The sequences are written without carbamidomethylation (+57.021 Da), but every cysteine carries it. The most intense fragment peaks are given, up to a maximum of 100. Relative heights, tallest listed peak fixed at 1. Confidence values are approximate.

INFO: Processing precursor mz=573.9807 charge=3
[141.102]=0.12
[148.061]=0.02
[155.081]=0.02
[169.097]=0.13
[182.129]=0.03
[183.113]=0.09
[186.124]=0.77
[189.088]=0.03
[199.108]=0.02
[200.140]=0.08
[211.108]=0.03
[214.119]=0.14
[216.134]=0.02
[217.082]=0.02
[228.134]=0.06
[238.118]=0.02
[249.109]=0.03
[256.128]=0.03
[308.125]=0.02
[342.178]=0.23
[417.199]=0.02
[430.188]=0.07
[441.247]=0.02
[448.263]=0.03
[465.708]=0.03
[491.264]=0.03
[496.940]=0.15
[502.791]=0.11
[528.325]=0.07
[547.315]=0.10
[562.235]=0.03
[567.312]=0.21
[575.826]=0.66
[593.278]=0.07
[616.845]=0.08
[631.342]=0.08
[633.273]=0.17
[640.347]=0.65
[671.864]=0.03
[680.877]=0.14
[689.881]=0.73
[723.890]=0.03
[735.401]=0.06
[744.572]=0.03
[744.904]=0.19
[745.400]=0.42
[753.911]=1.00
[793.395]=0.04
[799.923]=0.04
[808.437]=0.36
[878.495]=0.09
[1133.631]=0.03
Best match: NVQVEGPTPNRPRKQ
Confidence: confident, 99%
PTMs: none; Elemental formula: C72H122N26O23; Precursor error: +1.5 ppm; Explained intensity: 75%; Backbone bonds with an ion: 7 of 14; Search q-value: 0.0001; Protein: Cytokine receptor common subunit beta (Csf2rb, P26955); Residues: 571-585; Protein's organism: Mus musculus; Observed mass: 1718.920 Da
Assignments: 753.91 y(13)++; 186.12 a(2); 689.88 y(12)++; 575.83 y(10)++; 640.35 y(11)++; 745.40 y(13)-NH3++; 342.18 b(3); 567.31 y(10)-NH3++; 744.90 y(13)-H2O++; 214.12 b(2); 680.88 y(12)-H2O++; 547.32 y(9)++; 878.50 y(7)-NH3; 200.14 internal VQ-CO; 631.34 y(11)-H2O++; 528.33 y(4); 228.13 internal VQ; 448.26 y(7)++; 256.13 internal GPT; 441.25 b(4); 238.12 internal GPT-H2O; 155.08 internal GP; 199.11 internal PT

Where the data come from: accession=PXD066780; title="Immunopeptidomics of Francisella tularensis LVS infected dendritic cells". The peptides were measured without protease digestion. MS used: Q Exactive.